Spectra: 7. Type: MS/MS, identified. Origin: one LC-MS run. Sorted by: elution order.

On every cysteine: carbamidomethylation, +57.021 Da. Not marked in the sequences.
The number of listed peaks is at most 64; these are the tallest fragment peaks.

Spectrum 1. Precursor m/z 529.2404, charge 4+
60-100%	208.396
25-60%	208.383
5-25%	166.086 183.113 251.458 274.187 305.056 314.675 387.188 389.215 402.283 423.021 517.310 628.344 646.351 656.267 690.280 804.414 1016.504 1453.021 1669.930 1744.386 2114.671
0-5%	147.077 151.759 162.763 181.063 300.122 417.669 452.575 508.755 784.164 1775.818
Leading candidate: VM(ox)HTQCHSTPDSAEDVRK
Estimated confidence: very likely
Could also be: none
Molecular formula: C84H136N28O32S2; Matched intensity: 25%
Annotated peaks:
* 402.283 = y3
* 517.310 = y4
* 646.351 = y5
* 804.414 = y7
* 1016.504 = y9
* 508.755 = y9^2+
* 628.344 = y5-H2O
* 314.675 = y5-H2O^2+
* 183.113 = b2-CH4SO
* 690.280 = b12-H2O^2+
* 300.122 = internal PDS

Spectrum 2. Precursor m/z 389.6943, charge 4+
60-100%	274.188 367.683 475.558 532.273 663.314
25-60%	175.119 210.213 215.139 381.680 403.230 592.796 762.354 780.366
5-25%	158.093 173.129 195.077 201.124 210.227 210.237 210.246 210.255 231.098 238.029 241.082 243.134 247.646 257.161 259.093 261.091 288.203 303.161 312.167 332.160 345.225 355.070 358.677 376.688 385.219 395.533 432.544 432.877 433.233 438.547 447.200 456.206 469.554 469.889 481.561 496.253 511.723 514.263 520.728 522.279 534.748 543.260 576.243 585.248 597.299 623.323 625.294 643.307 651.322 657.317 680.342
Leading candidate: LEEVREHMEEVR
Estimated confidence: near certain
Could also be: none
Molecular formula: C64H106N20O23S; Matched intensity: 50%
Annotated peaks:
* 175.119 = y1
* 274.188 = y2
* 403.230 = y3
* 532.273 = y4
* 663.314 = y5
* 332.160 = y5^2+
* 543.260 = y8^2+
* 592.796 = y9^2+
* 395.533 = y9^3+
* 657.317 = y10^2+
* 438.547 = y10^3+
* 481.561 = y11^3+
* 243.134 = b2
* 158.093 = y1-NH3
* 257.161 = y2-NH3
* 385.219 = y3-H2O
* 514.263 = y4-H2O
* 456.206 = y7-H2O^2+
* 534.748 = y8-NH3^2+
* 215.139 = a2
* 231.098 = internal EE-CO
* 241.082 = internal EE-H2O
* 259.093 = internal EE
* 261.091 = internal ME
* 522.279 = internal VREH

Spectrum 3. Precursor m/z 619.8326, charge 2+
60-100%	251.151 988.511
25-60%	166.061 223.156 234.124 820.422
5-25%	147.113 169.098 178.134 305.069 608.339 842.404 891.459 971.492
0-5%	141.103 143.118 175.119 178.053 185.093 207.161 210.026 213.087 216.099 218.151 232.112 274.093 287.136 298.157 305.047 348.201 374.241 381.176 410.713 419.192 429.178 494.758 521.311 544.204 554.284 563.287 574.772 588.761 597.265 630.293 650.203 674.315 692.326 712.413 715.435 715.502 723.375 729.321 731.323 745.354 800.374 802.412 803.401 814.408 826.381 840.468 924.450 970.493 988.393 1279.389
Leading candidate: LHPAPDSFNLK
Estimated confidence: near certain
Could also be: none
Molecular formula: C57H87N15O16; Matched intensity: 63%
Annotated peaks:
* 147.113 = y1
* 374.241 = y3
* 521.311 = y4
* 608.339 = y5
* 723.375 = y6
* 820.422 = y7
* 410.713 = y7^2+
* 891.459 = y8
* 988.511 = y9
* 494.758 = y9^2+
* 563.287 = y10^2+
* 251.151 = b2
* 348.201 = b3
* 802.412 = y7-H2O
* 803.401 = y7-NH3
* 970.493 = y9-H2O
* 971.492 = y9-NH3
* 554.284 = y10-H2O^2+
* 223.156 = a2
* 141.103 = internal PA-CO
* 169.098 = internal PA
* 185.093 = internal PD-CO
* 213.087 = internal PD
* 381.176 = internal PAPD
* 674.315 = internal PDSFNL

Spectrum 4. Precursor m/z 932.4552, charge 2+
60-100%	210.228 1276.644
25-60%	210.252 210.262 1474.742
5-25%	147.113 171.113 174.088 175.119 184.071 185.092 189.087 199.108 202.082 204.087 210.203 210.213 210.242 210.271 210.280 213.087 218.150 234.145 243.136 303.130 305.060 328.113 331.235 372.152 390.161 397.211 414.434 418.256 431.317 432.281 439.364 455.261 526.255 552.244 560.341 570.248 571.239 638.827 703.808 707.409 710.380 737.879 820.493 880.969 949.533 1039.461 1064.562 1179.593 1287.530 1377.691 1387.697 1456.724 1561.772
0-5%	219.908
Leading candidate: TSNSPTPDDELFQTLAK
Estimated confidence: near certain
Could also be: none
Molecular formula: C80H126N20O31; Matched intensity: 60%
Annotated peaks:
* 147.113 = y1
* 218.150 = y2
* 331.235 = y3
* 432.281 = y4
* 560.341 = y5
* 707.409 = y6
* 820.493 = y7
* 949.533 = y8
* 1064.562 = y9
* 1179.593 = y10
* 1276.644 = y11
* 638.827 = y11^2+
* 1377.691 = y12
* 1474.742 = y13
* 737.879 = y13^2+
* 1561.772 = y14
* 189.087 = b2
* 303.130 = b3
* 390.161 = b4
* 1456.724 = y13-H2O
* 372.152 = b4-H2O
* 570.248 = b6-H2O
* 571.239 = b6-NH3
* 1287.530 = b12-NH3
* 171.113 = internal PT-CO
* 174.088 = internal SN-CO
* 184.071 = internal SN-H2O
* 185.092 = internal SP
* 199.108 = internal PT
* 202.082 = internal SN
* 213.087 = internal PD
* 243.136 = internal EL
* 328.113 = internal PDD

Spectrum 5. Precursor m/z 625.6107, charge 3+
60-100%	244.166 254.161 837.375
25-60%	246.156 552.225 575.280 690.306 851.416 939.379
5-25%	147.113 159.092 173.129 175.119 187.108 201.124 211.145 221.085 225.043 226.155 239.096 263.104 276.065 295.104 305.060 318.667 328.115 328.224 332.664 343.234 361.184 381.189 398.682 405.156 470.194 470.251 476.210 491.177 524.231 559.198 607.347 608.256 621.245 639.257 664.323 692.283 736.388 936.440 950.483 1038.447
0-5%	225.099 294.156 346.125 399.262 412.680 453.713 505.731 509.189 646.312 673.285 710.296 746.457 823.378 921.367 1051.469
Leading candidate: GVHSPWCDVFDVDDAR
Estimated confidence: near certain
Could also be: none
Molecular formula: C81H115N23O27S; Matched intensity: 41%
Annotated peaks:
* 175.119 = y1
* 246.156 = y2
* 361.184 = y3
* 476.210 = y4
* 575.280 = y5
* 690.306 = y6
* 837.375 = y7
* 936.440 = y8
* 1051.469 = y9
* 294.156 = b3
* 381.189 = b4
* 664.323 = b6
* 332.664 = b6^2+
* 412.680 = b7^2+
* 939.379 = b8
* 470.194 = b8^2+
* 1038.447 = b9
* 673.285 = y6-NH3
* 646.312 = b6-H2O
* 921.367 = b8-H2O
* 559.198 = internal PWCD
* 159.092 = Imm-W

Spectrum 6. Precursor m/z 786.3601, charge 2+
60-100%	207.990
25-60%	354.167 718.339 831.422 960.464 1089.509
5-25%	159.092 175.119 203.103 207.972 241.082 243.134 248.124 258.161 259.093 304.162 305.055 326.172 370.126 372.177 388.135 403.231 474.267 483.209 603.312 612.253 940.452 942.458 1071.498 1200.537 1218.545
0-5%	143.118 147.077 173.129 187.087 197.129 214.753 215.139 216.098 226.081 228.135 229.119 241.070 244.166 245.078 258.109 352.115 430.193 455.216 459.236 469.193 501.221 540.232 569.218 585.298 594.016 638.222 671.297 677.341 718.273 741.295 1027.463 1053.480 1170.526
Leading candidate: (pyro)-QELEEELDEAVER
Estimated confidence: near certain
Could also be: none
Molecular formula: C65H102N16O29; Matched intensity: 65%
Annotated peaks:
* 175.119 = y1
* 304.162 = y2
* 403.231 = y3
* 474.267 = y4
* 603.312 = y5
* 718.339 = y6
* 831.422 = y7
* 960.464 = y8
* 1089.509 = y9
* 1218.545 = y10
* 241.082 = b2
* 354.167 = b3
* 483.209 = b4
* 612.253 = b5
* 741.295 = b6
* 585.298 = y5-H2O
* 942.458 = y8-H2O
* 1071.498 = y9-H2O
* 1200.537 = y10-H2O
* 326.172 = a3
* 455.216 = a4
* 215.139 = internal EL-CO
* 229.119 = internal LD
* 243.134 = internal EL
* 245.078 = internal DE
* 259.093 = internal EE
* 370.126 = internal EEE-H2O
* 372.177 = internal ELE
* 388.135 = internal EEE
* 501.221 = internal ELEE

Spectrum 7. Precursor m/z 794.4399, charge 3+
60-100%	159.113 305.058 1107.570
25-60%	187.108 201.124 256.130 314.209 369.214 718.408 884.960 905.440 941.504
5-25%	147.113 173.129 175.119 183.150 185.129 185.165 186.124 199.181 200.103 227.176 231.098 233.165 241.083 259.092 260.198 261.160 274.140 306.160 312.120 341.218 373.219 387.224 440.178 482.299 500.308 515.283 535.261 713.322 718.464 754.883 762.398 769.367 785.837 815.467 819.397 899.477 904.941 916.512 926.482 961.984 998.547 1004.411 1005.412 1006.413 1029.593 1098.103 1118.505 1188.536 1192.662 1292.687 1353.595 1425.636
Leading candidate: SVSLIIFLTDGKPTFGETNTLK
Estimated confidence: near certain
Could also be: none
Molecular formula: C109H177N25O34; Matched intensity: 42%
Annotated peaks:
* 147.113 = y1
* 260.198 = y2
* 762.398 = y7
* 1107.570 = y10
* 1292.687 = y12
* 754.883 = y14^2+
* 884.960 = y16^2+
* 941.504 = y17^2+
* 1098.103 = y20^2+
* 187.108 = b2
* 274.140 = b3
* 387.224 = b4
* 500.308 = b5
* 256.130 = b3-H2O
* 369.214 = b4-H2O
* 482.299 = b5-H2O
* 159.113 = a2
* 314.209 = internal SLI

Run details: The material is from Mus musculus. 5 µL CSF digested with LysC/trypsin in ammonium bicarbonate with deoxycholate, reduced and alkylated, STAGE-tip C18 desalting; EASY-nLC 1000, 120 min gradient, Q Exactive HF, DDA and DIA; label-free quantification. Experimental condition: material: cerebrospinal fluid. Protease for the digest: trypsin. The peptide ions were fragmented by HCD; the mass spectrometer was Q Exactive HF.